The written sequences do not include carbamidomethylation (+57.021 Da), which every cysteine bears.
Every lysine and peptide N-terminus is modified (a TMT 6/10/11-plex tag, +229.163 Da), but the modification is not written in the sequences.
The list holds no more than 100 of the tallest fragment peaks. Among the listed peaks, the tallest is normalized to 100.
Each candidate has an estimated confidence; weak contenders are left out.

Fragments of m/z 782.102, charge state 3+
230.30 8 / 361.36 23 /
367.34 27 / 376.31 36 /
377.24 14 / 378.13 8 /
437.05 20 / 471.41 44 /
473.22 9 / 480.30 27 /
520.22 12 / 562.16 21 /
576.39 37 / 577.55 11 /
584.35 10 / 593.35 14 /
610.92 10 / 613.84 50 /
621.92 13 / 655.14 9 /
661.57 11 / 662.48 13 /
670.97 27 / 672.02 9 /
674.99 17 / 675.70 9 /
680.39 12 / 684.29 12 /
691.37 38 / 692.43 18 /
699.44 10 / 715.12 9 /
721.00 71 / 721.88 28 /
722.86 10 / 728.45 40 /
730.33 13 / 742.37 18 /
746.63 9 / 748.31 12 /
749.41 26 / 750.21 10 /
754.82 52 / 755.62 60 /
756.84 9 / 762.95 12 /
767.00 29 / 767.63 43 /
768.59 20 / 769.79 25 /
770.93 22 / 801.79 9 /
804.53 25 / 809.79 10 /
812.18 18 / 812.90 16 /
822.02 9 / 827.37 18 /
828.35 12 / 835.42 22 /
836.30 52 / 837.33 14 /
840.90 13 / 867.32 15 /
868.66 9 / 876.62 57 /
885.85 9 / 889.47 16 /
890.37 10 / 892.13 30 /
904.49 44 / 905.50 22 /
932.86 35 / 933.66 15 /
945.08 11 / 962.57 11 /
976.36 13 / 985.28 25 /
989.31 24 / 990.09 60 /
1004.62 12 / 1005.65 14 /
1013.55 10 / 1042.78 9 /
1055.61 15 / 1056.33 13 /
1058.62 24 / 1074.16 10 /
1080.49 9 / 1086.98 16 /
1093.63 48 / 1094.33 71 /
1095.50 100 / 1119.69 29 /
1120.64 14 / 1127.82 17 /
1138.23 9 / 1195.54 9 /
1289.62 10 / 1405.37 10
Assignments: 376.31 = y1 +K | 562.16 = y3 +GE | 904.49 = y6 +TQI | 1195.54 = y9 +GPD[Cation:Na] | 655.14 = y10²⁺ +I | 754.82 = y12²⁺ +SL | 876.62 = y15²⁺ +GAD | 932.86 = y16²⁺ +I | 367.34 = b1 +H | 480.30 = b2 +L | 593.35 = b3 +I | 361.36 = b5²⁺ +GA | 836.30 = b6 +D | 721.00 = b12²⁺ | 835.42 = b14²⁺ +TQ | 892.13 = b15²⁺ +I | 985.28 = b17²⁺ +GE | 837.33 = b6 M+1
Sequences that fit:
#1 HLIGADSLIGPDTQIGEK with a sodium ion in place of a proton (+21.982 Da); the site is not settled, fairly high

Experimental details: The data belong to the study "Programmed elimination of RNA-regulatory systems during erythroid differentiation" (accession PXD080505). The study's record names Homo sapiens and Mus musculus. Experimental condition: material: sorted blood reticulocytes; method: TMT multiplexed, SPS-MS3 with FAIMS; fraction: BPRP fraction 07. Protease for the digest: trypsin. The fragmentation method was CID. MS2 resolution: low (0.5 m/z tolerance).